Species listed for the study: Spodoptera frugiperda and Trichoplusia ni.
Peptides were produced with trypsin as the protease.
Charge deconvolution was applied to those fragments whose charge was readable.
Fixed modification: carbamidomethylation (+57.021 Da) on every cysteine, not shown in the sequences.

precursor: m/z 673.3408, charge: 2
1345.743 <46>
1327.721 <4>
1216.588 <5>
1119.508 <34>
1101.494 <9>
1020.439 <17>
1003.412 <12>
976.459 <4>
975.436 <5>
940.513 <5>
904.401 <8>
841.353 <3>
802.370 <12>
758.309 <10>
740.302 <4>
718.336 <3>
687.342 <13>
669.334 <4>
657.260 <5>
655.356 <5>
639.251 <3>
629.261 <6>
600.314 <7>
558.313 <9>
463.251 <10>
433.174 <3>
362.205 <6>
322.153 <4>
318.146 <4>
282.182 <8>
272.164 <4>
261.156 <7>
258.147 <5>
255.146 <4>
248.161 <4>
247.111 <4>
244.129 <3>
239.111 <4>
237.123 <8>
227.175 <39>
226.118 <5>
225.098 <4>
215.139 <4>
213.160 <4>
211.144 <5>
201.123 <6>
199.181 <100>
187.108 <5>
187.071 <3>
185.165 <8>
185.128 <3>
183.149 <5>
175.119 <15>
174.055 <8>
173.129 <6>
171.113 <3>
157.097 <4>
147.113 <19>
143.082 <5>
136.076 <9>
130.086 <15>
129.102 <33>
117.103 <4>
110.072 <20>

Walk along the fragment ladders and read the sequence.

The neutral mass calculated from the precursor m/z 673.3408 and charge 2+ is 1344.667 Da.

The y series is read from the C-terminus and starts from water plus a proton (19.018):
y1 147.113: +128.095 = K
y2 261.156: +114.043 = N
y3 362.205: +101.049 = T
y4 463.251: +101.046 = T
y5 600.314: +137.063 = H
y6 687.342: +87.028 = S
y7 802.370: +115.028 = D
y? 1020.439: +218.069 = tentatively A + M(+15.99), or M + S, order unknown
y? 1119.508: +99.069 = V
From the last y ion to the intact peptide (MH+): 226.17 = tentatively L/I + L/I

Combined: <gap 226.17>V<gap 218.069>DSHTTNK. These steps give only the mass of each gap.

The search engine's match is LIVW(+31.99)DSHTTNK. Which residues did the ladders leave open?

- LI: calculated 226.168, observed 226.17
- W(+31.99): calculated 218.069, observed 218.069
The peptide's calculated mass is 1344.667 Da.

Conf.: 90%
Fragment annotation:
a2	199.181
b2	227.175
y9	1119.508
y1-H2O	129.102
imm. H	110.072
y1	147.113
y8	1020.439
y1-NH3	130.086
y6	687.342
y8-NH3	1003.412
y7	802.370
y4	463.251
y9-H2O	1101.494
internal IV-CO	185.165
y2	261.156
y5	600.314
y3	362.205
internal SH	225.098
y6-H2O	669.334
internal VW(+31.99)	318.146
internal IV	213.160
internal VW(+31.99)D	433.174
y2-NH3	244.129